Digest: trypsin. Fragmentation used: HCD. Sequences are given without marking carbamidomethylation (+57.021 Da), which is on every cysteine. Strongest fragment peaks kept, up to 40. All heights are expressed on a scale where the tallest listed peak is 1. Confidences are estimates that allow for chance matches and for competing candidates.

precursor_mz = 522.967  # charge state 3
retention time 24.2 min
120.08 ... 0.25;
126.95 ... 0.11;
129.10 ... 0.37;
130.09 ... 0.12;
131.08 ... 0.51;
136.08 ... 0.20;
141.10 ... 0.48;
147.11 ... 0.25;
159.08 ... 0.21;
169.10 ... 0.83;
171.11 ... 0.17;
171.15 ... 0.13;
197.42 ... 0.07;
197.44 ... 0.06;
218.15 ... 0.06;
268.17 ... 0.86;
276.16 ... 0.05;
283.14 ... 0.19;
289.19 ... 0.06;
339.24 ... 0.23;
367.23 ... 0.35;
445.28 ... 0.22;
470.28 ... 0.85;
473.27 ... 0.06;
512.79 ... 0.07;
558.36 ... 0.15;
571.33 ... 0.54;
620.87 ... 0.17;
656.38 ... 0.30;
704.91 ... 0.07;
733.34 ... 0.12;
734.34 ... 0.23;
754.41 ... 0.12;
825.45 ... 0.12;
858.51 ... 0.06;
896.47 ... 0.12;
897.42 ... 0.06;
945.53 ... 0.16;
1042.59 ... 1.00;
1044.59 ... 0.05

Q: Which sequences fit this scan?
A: SAPAVVPSGDKIGVAAK, confident, 99%

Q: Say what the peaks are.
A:
147.11 y1
218.15 y2
289.19 y3
445.28 y5
558.36 y6
858.51 y9
945.53 y10
473.27 y10 2+
1042.59 y11
571.33 y12 2+
620.87 y13 2+
656.38 y14 2+
704.91 y15 2+
470.28 y15 3+
159.08 b2
129.10 y1-H2O
130.09 y1-NH3
512.79 y11-H2O 2+
131.08 a2
268.17 internal-PAV
367.23 internal-PAVV